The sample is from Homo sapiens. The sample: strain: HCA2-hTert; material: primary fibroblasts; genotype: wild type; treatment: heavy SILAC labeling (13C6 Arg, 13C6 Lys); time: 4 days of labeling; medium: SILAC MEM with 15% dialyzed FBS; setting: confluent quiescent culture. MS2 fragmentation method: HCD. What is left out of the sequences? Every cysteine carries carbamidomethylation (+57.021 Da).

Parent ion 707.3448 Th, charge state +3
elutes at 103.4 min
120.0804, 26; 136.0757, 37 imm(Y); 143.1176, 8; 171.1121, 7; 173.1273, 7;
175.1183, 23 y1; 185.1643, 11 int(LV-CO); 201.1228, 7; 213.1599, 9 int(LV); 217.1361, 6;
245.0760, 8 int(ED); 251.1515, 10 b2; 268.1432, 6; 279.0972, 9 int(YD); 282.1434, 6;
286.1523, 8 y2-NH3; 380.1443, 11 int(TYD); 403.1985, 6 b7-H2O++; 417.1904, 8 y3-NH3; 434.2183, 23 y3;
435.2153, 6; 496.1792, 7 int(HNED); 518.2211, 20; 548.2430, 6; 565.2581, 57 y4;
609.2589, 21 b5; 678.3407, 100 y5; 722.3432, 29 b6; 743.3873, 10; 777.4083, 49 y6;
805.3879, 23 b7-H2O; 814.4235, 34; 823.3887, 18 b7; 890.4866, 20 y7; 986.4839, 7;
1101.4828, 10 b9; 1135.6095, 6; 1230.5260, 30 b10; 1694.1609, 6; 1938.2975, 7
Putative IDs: {"IHNEDITYDELVLMMQR": "99%"}
Bonds covered: 11 of 16
Taxon: Homo sapiens